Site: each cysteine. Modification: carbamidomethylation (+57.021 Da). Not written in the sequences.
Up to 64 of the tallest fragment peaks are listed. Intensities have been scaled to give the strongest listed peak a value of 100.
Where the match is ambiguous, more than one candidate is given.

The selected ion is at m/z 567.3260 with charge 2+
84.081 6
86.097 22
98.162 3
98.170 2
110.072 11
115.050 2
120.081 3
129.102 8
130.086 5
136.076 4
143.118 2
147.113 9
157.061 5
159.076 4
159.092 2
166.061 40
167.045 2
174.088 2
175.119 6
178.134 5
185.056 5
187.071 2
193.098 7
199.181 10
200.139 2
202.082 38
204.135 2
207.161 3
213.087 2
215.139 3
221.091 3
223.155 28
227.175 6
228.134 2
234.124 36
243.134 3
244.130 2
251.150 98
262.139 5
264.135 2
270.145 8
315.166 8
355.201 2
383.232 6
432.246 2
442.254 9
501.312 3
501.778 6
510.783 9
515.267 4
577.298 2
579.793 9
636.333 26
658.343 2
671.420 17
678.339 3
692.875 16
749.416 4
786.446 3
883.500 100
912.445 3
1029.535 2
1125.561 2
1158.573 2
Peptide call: LHPDGLAALAR
Probability: 0.98
Lower-ranked matches: none close
Formula: C50H84N16O14
Calculated mass: 1132.6353 Da
Precursor mass error: +1.9 ppm
Share of listed intensity explained: 48%
Taxon: Psylliodes chrysocephalus
Precursor neutral mass: 1132.637 Da
Residues whose order the peaks leave open: G5-L6, A7-A10
Peak annotations:
84.081 6 unknown
86.097 22 immonium L/I
98.162 3 unknown
98.170 2 unknown
110.072 11 immonium H
115.050 2 unknown
120.081 3 unknown
129.102 8 unknown
130.086 5 unknown
136.076 4 unknown
143.118 2 unknown
147.113 9 unknown
157.061 5 unknown
159.076 4 unknown
159.092 2 unknown
166.061 40 unknown
167.045 2 unknown
174.088 2 unknown
175.119 6 y1
178.134 5 unknown
185.056 5 unknown
187.071 2 unknown
193.098 7 unknown
199.181 10 unknown
200.139 2 unknown
202.082 38 unknown
204.135 2 unknown
207.161 3 unknown
213.087 2 internal PD
215.139 3 unknown
221.091 3 unknown
223.155 28 a2
227.175 6 unknown
228.134 2 unknown
234.124 36 unknown
243.134 3 unknown
244.130 2 unknown
251.150 98 b2
262.139 5 unknown
264.135 2 unknown
270.145 8 unknown
315.166 8 unknown
355.201 2 unknown
383.232 6 unknown
432.246 2 unknown
442.254 9 y9(2+)
501.312 3 y5
501.778 6 y10-H2O(2+)
510.783 9 y10(2+)
515.267 4 unknown
577.298 2 unknown
579.793 9 unknown
636.333 26 unknown
658.343 2 unknown
671.420 17 y7
678.339 3 unknown
692.875 16 unknown
749.416 4 unknown
786.446 3 y8
883.500 100 y9
912.445 3 unknown
1029.535 2 unknown
1125.561 2 unknown
1158.573 2 unknown
Apparently also in the isolation window: SNIILESQRPEGLDK/3 at m/z 566.97, with 147.113 -> y1; 202.082 -> b2; 262.139 -> y2; 315.166 -> b3; 432.246 -> y4; 658.343 -> y6; 1029.535 -> y9; 1158.573 -> y10

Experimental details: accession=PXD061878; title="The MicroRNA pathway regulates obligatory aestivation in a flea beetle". The material is from Psylliodes chrysocephalus. Experimental condition: material: whole body, adult females (pool of 4). Digestion of the proteins employed trypsin. Note that the data were acquired on Q Exactive with HCD fragmentation.